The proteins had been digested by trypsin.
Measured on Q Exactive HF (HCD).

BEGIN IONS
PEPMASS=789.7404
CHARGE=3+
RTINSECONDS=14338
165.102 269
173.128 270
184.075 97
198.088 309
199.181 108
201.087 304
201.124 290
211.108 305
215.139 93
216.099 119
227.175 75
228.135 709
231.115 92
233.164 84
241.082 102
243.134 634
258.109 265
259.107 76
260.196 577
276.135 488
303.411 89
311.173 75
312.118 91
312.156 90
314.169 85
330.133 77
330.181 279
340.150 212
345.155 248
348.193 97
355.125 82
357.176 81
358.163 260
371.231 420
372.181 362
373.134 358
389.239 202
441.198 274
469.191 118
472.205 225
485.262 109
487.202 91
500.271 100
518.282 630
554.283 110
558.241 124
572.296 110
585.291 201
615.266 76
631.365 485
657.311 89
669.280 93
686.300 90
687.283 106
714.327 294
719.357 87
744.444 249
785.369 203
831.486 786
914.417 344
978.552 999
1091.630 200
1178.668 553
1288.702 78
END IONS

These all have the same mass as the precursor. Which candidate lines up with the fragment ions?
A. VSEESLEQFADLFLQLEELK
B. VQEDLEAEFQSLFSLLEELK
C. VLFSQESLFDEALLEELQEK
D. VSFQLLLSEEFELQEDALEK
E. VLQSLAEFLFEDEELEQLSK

Candidate B. A count of matched b and y ions gives 4 for A, 16 for B, 0 for C, 1 for D and 0 for E.

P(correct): 0.99
Annotation:
int(SL-CO) 173.13
int(QS-H2O) 198.09
int(LL-CO) 199.18
int(EA) 201.09
int(SL) 201.12
b_2-NH3 211.11
int(LE-CO) 215.14
int(QS) 216.10
int(LL) 227.18
b_2 228.14
int(LE) 243.13
int(QE) 258.11
y_2 260.20
int(FQ) 276.14
int(LEA) 314.17
int(SLF-H2O) 330.18
b_3-NH3 340.15
int(SLF) 348.19
int(QED-H2O) 355.13
b_3 357.18
int(EDL) 358.16
y_3-H2O 371.23
int(QED) 373.13
y_3 389.24
b_4 472.21
int(LLEE) 485.26
int(EDLE) 487.20
y_4-H2O 500.27
y_4 518.28
b_5 585.29
y_5 631.37
b_6 714.33
y_6 744.44
b_7 785.37
y_7 831.49
b_8 914.42
y_8 978.55
y_9 1091.63
y_10 1178.67
y_11-H2O 1288.70